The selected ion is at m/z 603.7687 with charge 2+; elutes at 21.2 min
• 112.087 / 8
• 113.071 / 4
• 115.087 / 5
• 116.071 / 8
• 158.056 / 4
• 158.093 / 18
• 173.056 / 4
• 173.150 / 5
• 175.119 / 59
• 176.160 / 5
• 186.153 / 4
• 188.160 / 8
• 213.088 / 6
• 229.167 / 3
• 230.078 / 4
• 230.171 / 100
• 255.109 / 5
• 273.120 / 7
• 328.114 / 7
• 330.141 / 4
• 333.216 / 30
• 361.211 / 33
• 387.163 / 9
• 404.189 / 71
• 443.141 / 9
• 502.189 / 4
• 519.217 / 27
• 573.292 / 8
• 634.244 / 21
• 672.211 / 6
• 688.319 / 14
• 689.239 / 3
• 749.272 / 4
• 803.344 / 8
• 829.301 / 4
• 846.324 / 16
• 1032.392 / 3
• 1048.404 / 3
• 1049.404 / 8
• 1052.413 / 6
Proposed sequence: (tmt)-MPDDDGGDR [0.99]
Formula: C44[13C]4H76N13[15N]O20S
Calculated monoisotopic mass: 1205.5186 Da
Explained intensity: 85%
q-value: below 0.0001
Taxon: Mus musculus
Order not shown by the fragments: G6-D8
Assigned peaks: 112.087 (imm R-17); 158.093 (y(1)-17); 173.056 (internal-DG); 175.119 (y(1)); 213.088 (internal-PD); 230.078 (internal-DGG); 230.171 (tag ion); 273.120 (y(2)-17); 328.114 (internal-PDD); 330.141 (y(3)-17); 333.216 (a(1)); 361.211 (b(1)); 387.163 (y(4)-17); 404.189 (y(4)); 443.141 (internal-PDDD); 502.189 (y(5)-17); 519.217 (y(5)); 573.292 (b(3)); 634.244 (y(6)); 688.319 (b(4)); 749.272 (y(7)); 803.344 (b(5)); 829.301 (y(8)-17); 846.324 (y(8))

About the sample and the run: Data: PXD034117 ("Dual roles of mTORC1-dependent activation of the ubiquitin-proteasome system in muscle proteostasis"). Sample: Mus musculus. Recorded for this sample: material: skeletal muscle. Protein cleavage by trypsin. MS used: Q Exactive HF.